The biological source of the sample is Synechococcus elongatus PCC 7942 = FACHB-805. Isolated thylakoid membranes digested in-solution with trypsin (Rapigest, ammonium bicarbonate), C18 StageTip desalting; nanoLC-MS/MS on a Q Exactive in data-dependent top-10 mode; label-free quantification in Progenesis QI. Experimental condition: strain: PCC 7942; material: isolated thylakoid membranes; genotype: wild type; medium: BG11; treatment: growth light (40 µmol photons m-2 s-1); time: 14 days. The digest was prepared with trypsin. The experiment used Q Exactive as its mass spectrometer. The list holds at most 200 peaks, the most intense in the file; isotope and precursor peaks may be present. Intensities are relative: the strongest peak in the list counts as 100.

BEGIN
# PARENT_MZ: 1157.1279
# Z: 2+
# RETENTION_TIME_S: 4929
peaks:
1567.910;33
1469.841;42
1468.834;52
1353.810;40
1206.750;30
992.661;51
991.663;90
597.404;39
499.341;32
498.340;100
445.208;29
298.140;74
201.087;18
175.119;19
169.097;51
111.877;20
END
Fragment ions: 175.119 [y1]; 498.340 [y4]; 597.404 [y5]; 991.663 [y9]; 1206.750 [y11]; 1353.810 [y12]; 1468.834 [y13]; 1567.910 [y14]; 201.087 [b2]; 169.097 [internal-PA]; 298.140 [internal-PAE]; 445.208 [internal-PAEF]; 499.341 [y4 13C]; 992.661 [y9 13C]; 1469.841 [y13 13C]
Candidates:
- AETPAEFVDFSQPLAIVPILR - 90%
Molecular formula: C108H169N25O31 | Monoisotopic mass: 2312.2416 Da | Precursor mass error: -0.2 ppm | Bond coverage: 9 of 20 | From protein: Uracil phosphoribosyltransferase (upp, Q31MH4) | Residues: 64-84 | Taxon: Synechococcus elongatus | Observed mass: 2312.241 Da | Peptide ends: one end was not made by the enzyme | Stretches of unproven order: A1-E2, T3-F7, S11-Q12, P13-I16, P18-L20